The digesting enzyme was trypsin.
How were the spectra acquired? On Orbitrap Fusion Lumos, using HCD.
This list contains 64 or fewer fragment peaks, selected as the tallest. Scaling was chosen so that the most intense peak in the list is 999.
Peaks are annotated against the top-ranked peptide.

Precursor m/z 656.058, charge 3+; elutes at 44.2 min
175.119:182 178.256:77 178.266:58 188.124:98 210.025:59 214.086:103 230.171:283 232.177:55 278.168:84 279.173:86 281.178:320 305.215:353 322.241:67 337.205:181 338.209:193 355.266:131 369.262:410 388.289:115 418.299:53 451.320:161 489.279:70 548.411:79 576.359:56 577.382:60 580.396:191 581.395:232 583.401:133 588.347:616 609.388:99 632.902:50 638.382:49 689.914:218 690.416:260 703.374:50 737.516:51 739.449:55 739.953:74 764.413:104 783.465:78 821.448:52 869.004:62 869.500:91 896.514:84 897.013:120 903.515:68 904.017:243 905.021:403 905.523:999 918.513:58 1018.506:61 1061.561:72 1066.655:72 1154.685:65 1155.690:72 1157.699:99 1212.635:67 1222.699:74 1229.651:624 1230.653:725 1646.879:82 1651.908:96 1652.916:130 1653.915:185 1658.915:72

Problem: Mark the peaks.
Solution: y1 +R 175.119, y4 +SLN 489.279, y5 +V 588.347, y6 +D 703.374, y10 1061.561, y12 +PA 1229.651, b1 +[TMTpro]-K[TMTpro] 737.516, b1++ 369.262, b8++ 689.914, b9++ +V 739.449, y12-NH3 1212.635, cleaved tag 305.215, b8++ 13C 690.416, b9++ 13C 739.953, y12 13C 1230.653

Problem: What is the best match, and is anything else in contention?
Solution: {"[TMTpro]-K[TMTpro]PASGTLDVSLNR": 0.99}

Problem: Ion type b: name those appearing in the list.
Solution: b1, b8 and b9.

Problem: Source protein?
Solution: COP9 signalosome complex subunit 8 (Cops8, Q8VBV7), residues 166 to 178.

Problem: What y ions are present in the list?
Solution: y1, y4, y5, y6, y10 and y12.

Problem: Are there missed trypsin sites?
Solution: None.